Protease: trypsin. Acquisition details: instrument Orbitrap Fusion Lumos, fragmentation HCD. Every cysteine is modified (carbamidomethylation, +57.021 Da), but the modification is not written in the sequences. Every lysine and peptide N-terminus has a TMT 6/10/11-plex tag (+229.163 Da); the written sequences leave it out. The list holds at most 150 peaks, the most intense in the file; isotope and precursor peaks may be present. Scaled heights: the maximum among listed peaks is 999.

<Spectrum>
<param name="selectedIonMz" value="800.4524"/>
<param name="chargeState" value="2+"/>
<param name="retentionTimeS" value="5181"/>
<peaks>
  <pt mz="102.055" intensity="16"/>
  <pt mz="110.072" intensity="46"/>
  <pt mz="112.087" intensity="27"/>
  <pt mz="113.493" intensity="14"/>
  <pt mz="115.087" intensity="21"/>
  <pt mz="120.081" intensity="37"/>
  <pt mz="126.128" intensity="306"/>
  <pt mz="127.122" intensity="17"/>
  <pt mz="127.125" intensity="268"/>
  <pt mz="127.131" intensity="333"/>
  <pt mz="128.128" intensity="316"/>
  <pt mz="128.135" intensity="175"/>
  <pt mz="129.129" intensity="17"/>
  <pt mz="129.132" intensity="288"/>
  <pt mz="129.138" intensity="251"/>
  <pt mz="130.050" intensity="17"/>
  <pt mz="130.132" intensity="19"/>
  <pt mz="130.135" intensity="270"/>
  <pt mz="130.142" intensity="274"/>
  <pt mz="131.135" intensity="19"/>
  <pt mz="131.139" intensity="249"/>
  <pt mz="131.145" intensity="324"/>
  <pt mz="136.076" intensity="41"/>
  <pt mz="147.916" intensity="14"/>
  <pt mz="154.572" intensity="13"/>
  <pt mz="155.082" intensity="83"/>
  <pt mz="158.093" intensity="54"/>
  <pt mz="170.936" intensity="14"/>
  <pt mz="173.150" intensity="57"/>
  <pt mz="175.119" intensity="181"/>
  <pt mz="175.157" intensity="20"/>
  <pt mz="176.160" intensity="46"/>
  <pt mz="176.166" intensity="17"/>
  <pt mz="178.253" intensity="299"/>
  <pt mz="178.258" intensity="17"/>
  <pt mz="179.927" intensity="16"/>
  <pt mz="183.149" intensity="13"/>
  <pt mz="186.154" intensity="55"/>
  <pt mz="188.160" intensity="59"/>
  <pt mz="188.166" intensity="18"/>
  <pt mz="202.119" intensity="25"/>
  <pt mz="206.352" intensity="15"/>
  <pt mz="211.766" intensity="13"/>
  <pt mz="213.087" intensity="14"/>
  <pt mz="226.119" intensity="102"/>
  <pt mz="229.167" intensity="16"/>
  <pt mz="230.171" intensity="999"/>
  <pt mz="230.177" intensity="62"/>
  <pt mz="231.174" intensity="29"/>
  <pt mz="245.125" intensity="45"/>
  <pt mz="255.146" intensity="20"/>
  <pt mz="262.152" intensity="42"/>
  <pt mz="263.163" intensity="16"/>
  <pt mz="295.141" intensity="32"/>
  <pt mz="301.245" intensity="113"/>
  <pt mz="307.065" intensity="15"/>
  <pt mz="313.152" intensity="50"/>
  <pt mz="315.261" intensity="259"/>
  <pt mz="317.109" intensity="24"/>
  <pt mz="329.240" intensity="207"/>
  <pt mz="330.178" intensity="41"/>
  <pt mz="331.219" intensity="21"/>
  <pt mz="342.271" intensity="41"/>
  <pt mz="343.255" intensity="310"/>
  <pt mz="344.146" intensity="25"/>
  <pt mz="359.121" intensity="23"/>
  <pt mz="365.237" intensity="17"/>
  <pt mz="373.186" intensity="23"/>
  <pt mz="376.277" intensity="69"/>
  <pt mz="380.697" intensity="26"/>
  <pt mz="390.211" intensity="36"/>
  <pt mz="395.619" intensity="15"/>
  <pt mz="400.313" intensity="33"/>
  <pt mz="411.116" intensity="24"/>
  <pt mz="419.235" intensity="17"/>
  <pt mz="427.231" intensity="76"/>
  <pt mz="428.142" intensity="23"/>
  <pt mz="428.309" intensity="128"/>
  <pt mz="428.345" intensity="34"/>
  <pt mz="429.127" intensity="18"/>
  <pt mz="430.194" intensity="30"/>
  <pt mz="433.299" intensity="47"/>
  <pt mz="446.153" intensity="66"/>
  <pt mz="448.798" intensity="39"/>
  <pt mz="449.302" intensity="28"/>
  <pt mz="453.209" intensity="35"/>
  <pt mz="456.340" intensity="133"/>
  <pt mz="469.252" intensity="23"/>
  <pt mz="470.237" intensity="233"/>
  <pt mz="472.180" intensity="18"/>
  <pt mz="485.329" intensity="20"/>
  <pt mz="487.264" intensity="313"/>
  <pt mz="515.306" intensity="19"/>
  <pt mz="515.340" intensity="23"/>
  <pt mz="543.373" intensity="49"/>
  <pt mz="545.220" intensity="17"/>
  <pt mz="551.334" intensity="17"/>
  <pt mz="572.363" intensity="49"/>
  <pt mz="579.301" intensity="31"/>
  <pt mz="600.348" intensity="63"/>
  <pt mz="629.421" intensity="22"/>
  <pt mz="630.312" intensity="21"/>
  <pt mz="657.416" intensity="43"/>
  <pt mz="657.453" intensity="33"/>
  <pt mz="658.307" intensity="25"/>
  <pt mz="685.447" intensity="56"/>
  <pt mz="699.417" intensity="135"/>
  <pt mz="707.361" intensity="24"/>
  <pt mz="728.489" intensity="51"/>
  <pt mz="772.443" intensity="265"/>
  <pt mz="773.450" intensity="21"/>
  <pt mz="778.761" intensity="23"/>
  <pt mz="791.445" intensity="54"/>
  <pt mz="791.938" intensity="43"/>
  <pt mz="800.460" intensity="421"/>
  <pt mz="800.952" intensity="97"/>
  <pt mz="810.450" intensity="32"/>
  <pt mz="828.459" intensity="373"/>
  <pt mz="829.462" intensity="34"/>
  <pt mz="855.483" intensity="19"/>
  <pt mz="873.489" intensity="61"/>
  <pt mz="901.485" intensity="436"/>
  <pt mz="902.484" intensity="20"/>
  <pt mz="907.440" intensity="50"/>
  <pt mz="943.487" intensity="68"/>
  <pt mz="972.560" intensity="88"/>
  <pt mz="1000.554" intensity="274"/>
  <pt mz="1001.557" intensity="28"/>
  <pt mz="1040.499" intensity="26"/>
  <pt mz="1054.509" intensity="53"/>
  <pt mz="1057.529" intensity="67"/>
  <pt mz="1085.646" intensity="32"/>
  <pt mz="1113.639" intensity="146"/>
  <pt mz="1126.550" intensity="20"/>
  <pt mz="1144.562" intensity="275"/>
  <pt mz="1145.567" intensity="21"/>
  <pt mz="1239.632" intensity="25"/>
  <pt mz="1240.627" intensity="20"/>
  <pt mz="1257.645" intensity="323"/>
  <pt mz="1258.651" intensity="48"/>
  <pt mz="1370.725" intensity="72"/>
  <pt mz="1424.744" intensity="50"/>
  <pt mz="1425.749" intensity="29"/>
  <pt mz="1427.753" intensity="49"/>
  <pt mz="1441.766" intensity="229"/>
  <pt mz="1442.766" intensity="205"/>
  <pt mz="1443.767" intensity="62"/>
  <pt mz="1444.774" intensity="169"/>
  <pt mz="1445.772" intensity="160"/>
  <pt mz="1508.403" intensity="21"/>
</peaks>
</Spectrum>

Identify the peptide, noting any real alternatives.
ILSNDEVIPGASR
Reliability: 99%

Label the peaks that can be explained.
175.119 is y1, 262.152 is y2, 390.211 is y4, 487.264 is y5, 600.348 is y6, 699.417 is y7, 828.459 is y8, 943.487 is y9, 1057.529 is y10, 1144.562 is y11, 1257.645 is y12, 343.255 is b1, 456.340 is b2, 543.373 is b3, 657.416 is b4, 772.443 is b5, 901.485 is b6, 1000.554 is b7, 1113.639 is b8, 158.093 is y1-NH3, 245.125 is y2-NH3, 373.186 is y4-NH3, 469.252 is y5-H2O, 470.237 is y5-NH3, 810.450 is y8-H2O, 1040.499 is y10-NH3, 1126.550 is y11-H2O, 1239.632 is y12-H2O, 315.261 is a1, 428.345 is a2, 629.421 is a4, 873.489 is a6, 972.560 is a7, 1085.646 is a8, 791.445 is precursor-H2O++, 155.082 is internal PG, 226.119 is internal PGA, 313.152 is internal PGAS, 317.109 is internal SND, 344.146 is internal DEV, 359.121 is internal NDE, 430.194 is internal LSND, 446.153 is internal SNDE, 102.055 is imm(E), 112.087 is imm(R-NH3), 230.171 is intact tag, 126.128 is tag reporter, 127.122 is tag reporter, 127.125 is tag reporter, 127.131 is tag reporter, 128.128 is tag reporter, 128.135 is tag reporter, 129.129 is tag reporter, 129.132 is tag reporter, 129.138 is tag reporter, 130.132 is tag reporter, 130.135 is tag reporter, 130.142 is tag reporter, 131.135 is tag reporter, 131.139 is tag reporter, 131.145 is tag reporter, 231.174 is intact tag M+1, 773.450 is b5 M+1, 829.462 is y8 M+1, 902.484 is b6 M+1, 1001.557 is b7 M+1, 1145.567 is y11 M+1, 1240.627 is y12-H2O M+1, 1258.651 is y12 M+1

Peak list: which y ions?
y1, y2, y4, y5, y6, y7, y8, y9, y10, y11 and y12.

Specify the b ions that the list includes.
b1, b2, b3, b4, b5, b6, b7 and b8.